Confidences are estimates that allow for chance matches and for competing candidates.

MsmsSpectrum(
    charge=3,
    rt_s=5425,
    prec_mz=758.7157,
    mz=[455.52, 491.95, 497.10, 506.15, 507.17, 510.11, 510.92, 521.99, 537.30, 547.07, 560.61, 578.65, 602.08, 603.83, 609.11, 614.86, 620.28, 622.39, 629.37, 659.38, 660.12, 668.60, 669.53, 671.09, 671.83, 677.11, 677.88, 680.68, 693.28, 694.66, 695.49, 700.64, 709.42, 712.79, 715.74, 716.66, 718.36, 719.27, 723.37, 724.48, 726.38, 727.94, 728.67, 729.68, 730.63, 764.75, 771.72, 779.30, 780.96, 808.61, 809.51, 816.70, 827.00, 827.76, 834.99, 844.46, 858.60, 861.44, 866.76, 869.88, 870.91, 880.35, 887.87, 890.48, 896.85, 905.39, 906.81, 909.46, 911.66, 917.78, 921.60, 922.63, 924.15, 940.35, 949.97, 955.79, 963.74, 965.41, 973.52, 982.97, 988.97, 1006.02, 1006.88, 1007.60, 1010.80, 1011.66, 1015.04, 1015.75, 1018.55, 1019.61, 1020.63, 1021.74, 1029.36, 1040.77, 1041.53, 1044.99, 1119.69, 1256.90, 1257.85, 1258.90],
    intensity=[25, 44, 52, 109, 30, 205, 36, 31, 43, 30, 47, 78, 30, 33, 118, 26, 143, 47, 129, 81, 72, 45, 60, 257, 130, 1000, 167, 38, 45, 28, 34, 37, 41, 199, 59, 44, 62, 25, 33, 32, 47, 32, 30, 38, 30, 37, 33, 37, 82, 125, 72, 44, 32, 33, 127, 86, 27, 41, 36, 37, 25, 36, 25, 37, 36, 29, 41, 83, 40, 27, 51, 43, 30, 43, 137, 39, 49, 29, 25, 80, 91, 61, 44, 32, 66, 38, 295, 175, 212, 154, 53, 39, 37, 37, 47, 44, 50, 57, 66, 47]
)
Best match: VFPDEGGRLALTPIDADSASSR (0.99)
Modified residues: none
Chemical formula: C97H156N28O35
Matched intensity: 24%
Taxon: Haloferax volcanii
Observed mass: 2273.125 Da
Interpreted peaks:
- b12-NH3++ or b12-H2O++, 620.28
- y6, 622.39
- b13++ or y20+++, 677.11
- y7, 693.28
- y17-H2O++, 834.99
- y10, 1018.55
- y10 isotope, 1019.61

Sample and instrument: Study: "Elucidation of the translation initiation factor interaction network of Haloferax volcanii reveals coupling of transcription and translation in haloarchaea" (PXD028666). The sample was taken from Haloferax volcanii. The sample: material: cytoplasmic extract, nickel affinity eluate; extract: His6-tag co-affinity isolation, tryptic digest. enzyme=trypsin. MS2 spectra: CID, acquired on LTQ Orbitrap Velos. Fragments were measured at unit resolution, so match them within 0.5 m/z.